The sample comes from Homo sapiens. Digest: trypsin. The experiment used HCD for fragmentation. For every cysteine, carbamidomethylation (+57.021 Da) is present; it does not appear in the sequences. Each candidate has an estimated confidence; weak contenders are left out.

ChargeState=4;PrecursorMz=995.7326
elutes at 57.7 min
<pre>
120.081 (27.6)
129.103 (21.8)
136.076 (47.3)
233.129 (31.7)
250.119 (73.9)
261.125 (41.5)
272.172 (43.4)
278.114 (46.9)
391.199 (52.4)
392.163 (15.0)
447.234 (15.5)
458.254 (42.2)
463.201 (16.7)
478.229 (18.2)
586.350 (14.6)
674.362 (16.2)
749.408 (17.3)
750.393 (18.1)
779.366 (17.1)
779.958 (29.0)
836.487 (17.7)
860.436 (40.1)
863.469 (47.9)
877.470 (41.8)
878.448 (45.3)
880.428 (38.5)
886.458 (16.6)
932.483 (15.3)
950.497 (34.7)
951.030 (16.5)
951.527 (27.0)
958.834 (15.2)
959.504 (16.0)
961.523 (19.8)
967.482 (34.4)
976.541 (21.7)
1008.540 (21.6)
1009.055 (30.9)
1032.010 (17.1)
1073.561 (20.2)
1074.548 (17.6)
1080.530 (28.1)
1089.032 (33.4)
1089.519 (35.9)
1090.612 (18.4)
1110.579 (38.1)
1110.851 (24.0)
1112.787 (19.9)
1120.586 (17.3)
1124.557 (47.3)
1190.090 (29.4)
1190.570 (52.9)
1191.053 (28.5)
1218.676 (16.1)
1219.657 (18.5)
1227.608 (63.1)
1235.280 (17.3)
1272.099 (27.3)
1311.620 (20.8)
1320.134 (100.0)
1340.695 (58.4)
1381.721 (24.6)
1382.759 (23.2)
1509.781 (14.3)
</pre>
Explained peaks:
mz,ion
272.172,y2 +PR
458.254,y3 +W
586.350,y4 +K
749.408,y5 +Y
877.470,y6 +Q
976.541,y7 +V
1218.676,y9 +EL
1381.721,y10 +Y
1509.781,y11 +Q
967.482,y14++ +YNF
1032.010,y15++ +E
1089.032,y16++ +N
1124.557,y17++ +A
1320.134,y20++ +PYM
880.428,y20+++
278.114,b2 +NY
391.199,b3 +L
478.229,b4 +S
1080.530,b9
1227.608,b10 +F
1340.695,b11 +I
860.436,y6-NH3
959.504,y7-NH3
1311.620,y20-NH3++
250.119,a2
233.129,internal-PY-CO
261.125,internal-PY
392.163,internal-PYM
463.201,internal-PYMA
120.081,immonium F
136.076,immonium Y
Likeliest peptide: NYLSPTFKEFIPYMANEYNFQYELVQYKWPR at M+1, probability 0.50; alternatively NYLSPTFKEFIPYMAN[Deamidated]EYNFQYELVQYKWPR, probability 0.40